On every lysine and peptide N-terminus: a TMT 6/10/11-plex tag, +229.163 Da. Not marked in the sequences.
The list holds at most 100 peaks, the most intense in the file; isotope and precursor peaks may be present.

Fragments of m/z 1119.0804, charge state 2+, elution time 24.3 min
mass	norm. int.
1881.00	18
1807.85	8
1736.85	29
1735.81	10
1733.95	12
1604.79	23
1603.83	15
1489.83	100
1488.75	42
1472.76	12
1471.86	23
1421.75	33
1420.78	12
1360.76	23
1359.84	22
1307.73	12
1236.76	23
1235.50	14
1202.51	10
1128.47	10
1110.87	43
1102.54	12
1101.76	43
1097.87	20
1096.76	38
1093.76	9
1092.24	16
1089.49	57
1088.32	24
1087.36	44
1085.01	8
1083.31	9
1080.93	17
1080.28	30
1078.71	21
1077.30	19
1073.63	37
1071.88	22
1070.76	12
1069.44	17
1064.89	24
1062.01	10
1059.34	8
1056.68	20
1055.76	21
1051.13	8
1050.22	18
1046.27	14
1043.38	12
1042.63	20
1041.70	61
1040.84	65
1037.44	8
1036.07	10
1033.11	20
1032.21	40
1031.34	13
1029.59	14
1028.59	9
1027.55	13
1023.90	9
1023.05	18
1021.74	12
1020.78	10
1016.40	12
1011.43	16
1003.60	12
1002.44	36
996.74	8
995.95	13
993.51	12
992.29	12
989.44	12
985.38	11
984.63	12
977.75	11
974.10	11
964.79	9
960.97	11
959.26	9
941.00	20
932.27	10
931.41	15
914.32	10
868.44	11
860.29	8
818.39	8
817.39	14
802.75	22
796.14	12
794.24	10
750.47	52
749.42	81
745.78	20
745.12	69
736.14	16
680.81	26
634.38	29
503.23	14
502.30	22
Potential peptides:
1. QFEDEKANWEAQQR | 99%
Modifications: only the fixed ones | Formula: C92[13C]8H151N25[15N]2O31 | Calculated mass: 2236.1278 Da | Matched intensity: 25% | Cleavages seen: 8 of 13 | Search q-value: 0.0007 | From protein: Septin-7 (SEPTIN7, Q16181) | Species: Homo sapiens | Residues the ladder does not order: Q1-E3, W9-E10, A11-Q13
Assignments: 749.42 is b4 | 745.12 is y10++ | 1110.87 is precursor-NH3++ | 1488.75 is y10 | 1032.21 is b13++ | 1002.44 is y8 | 634.38 is b3 | 1360.76 is y9 isotope | 502.30 is y4 | 1359.84 is y9 | 931.41 is y7 | 1603.83 is y11 | 817.39 is y6 | 1235.50 is b6 | 1420.78 is b8 | 1003.60 is y8 isotope | 1735.81 is b10 | 932.27 is y7 isotope | 818.39 is y6 isotope | 860.29 is b5-H2O

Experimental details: Taxonomy: Homo sapiens. Digestion: trypsin. Measured on Orbitrap Fusion Lumos (CID). Fragments were measured at unit resolution, so match them within 0.5 m/z.